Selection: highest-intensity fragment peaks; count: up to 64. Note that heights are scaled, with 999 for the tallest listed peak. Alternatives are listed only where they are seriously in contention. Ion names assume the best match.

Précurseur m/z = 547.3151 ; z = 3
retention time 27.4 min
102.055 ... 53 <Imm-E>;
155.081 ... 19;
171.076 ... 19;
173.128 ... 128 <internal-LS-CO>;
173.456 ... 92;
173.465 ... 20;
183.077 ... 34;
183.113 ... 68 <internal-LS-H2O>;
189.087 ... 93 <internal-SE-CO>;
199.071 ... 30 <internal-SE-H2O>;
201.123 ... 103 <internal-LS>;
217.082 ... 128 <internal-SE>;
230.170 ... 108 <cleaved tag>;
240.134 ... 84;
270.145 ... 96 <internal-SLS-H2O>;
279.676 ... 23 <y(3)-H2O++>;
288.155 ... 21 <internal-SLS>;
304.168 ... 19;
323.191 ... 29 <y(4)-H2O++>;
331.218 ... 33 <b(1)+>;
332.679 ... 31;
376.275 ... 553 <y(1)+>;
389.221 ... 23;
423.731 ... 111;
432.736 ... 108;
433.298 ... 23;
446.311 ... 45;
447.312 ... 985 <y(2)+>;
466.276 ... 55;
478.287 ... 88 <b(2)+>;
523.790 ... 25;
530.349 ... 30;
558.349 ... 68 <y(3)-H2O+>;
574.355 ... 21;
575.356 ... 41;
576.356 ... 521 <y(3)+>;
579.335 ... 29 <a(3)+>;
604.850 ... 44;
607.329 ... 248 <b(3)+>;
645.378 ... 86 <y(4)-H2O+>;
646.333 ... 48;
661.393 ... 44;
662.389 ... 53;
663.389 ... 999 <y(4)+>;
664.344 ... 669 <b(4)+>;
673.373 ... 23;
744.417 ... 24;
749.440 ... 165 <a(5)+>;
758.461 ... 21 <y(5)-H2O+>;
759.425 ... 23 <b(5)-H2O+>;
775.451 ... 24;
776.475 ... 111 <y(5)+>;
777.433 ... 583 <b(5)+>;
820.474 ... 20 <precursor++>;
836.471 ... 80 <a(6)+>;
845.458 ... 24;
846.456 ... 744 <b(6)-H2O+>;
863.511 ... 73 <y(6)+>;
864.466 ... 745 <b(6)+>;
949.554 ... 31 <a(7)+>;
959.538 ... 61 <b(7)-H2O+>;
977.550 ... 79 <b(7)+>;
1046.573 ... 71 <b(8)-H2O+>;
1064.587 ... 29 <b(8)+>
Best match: (tmt)-TFEGLSLSEAK(tmt)
Match probability: 99%
Other possibilities: none found
Calculated monoisotopic mass: 1638.9234 Da | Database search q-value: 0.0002 | Source protein: Radial spoke head protein 9 homolog (RSPH9, Q9H1X1) | Precursor neutral mass: 1638.923 Da | Order not shown by the fragments: none

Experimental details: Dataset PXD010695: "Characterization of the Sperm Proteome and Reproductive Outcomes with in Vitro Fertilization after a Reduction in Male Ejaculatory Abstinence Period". The sample is from Homo sapiens. Conditions of this sample: material: sperm from semen; clinical group: normal. Peptides were generated by digestion with trypsin. The measurements used Orbitrap Fusion as the mass spectrometer and HCD for fragmentation.